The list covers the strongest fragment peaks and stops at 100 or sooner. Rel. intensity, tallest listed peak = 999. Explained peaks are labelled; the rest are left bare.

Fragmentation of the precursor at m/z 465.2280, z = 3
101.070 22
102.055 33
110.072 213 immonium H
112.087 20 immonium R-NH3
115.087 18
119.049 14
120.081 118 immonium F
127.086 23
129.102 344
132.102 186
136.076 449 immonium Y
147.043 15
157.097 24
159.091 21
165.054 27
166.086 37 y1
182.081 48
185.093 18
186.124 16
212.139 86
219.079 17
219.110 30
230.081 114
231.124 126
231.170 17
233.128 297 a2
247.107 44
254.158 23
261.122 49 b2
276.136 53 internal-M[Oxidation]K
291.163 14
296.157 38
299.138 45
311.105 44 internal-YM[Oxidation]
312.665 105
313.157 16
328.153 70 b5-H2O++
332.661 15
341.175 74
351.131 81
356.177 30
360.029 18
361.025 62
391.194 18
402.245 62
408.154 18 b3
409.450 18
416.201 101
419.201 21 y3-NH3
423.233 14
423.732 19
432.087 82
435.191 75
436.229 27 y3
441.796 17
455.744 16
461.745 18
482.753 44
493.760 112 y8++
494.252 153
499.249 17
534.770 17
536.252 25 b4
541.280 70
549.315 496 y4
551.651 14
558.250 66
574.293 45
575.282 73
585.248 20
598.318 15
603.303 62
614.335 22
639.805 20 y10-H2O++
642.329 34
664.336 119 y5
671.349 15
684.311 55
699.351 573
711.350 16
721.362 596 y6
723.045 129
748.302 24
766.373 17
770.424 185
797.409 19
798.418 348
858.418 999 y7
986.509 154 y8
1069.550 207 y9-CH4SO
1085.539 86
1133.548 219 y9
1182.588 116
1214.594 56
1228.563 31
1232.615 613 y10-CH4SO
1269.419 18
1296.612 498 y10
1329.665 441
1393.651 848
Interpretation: PYM[Oxidation]KHGDLRNF
Chance of being right: 0.99
Alternatives: none in contention
Modified residues: oxidation on M3 | Precursor mass error: +0.9 ppm | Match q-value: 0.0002 | Source protein: Hepatocyte growth factor receptor (MET, P08581)

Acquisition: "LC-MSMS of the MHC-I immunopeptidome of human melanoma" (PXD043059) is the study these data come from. Derived from Homo sapiens. Sample conditions: extract: MHC class I immunoprecipitated peptides. The spectra come from peptides that were not subjected to protease digestion. Data were collected on orbitrap.